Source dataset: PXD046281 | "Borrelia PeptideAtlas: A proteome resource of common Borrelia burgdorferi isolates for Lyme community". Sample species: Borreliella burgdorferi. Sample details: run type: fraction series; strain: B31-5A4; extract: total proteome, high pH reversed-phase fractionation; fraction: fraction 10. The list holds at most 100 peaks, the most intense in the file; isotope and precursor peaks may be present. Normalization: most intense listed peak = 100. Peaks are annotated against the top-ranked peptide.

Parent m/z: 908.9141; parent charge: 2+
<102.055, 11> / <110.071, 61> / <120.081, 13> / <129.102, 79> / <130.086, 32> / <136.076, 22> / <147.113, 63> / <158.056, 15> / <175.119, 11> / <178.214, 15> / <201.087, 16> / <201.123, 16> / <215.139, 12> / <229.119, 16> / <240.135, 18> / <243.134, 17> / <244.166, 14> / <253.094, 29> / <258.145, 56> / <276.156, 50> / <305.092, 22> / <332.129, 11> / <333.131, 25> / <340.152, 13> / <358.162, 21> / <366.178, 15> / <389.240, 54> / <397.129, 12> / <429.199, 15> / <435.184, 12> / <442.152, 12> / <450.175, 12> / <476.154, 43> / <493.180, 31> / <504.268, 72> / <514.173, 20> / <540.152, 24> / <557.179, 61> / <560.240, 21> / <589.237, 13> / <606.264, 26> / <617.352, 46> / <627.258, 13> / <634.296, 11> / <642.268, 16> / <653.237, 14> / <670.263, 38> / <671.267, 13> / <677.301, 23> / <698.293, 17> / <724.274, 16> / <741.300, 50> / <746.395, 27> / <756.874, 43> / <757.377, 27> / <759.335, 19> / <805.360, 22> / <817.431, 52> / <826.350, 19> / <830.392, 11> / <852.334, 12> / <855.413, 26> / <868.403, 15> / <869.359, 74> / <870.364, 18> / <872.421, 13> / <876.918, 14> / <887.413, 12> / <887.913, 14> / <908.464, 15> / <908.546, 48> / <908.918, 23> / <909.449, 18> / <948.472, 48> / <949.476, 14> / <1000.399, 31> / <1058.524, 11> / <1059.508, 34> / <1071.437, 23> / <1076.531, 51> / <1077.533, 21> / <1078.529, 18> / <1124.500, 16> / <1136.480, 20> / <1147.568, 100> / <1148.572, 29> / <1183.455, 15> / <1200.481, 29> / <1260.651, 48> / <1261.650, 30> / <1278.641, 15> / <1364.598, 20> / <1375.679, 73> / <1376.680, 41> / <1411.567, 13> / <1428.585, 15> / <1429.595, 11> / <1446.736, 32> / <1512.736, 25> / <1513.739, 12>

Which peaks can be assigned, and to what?
147.113	y1
276.156	y2
389.240	y3
504.268	y4
617.352	y5
746.395	y6
817.431	y7
948.472	y8
1076.531	y9
1147.568	y10
1260.651	y11
1375.679	y12
1512.736	y13
756.874	y13^2+
830.392	y14^2+
670.263	b5
741.300	b6
869.359	b7
435.184	b7^2+
1000.399	b8
1071.437	b9
1200.481	b10
1428.585	b12
129.102	y1-H2O
130.086	y1-NH3
258.145	y2-H2O
1058.524	y9-H2O
1059.508	y9-NH3
724.274	b6-NH3
805.360	b7-CH4SO
852.334	b7-NH3
1136.480	b10-CH4SO
1183.455	b10-NH3
1364.598	b12-CH4SO
1411.567	b12-NH3
876.918	parent-CH4SO^2+
908.918	parent^2+
201.087	internal-AE
201.123	internal-DL-CO
215.139	internal-EI-CO
229.119	internal-DL
243.134	internal-EI
253.094	internal-HD
332.129	internal-MAE
340.152	internal-EID-H2O
358.162	internal-EID
366.178	internal-HDL
429.199	internal-AEID
102.055	Imm-E
110.071	Imm-H
671.267	b5 M+1
757.377	y13^2+ M+1
870.364	b7 M+1
949.476	y8 M+1
1077.533	y9 M+1
1078.529	y9 M+2
1148.572	y10 M+1
1261.650	y11 M+1
1376.680	y12 M+1
1429.595	b12 M+1
1513.739	y13 M+1

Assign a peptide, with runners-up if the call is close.
[Acetyl]-N[Deamidated]M[Oxidation]HDLAQMAEIDLEK
Match probability: 0.90

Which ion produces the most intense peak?
The ion y10 accounts for m/z 1147.568: the last 10 residues (AQMAEIDLEK), charge 1+.

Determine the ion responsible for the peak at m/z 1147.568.
m/z 1147.568 is y10: the last 10 residues (AQMAEIDLEK), charge 1+.

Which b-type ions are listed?
b5, b6, b7, b8, b9, b10 and b12.

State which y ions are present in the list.
y1, y2, y3, y4, y5, y6, y7, y8, y9, y10, y11, y12, y13 and y14.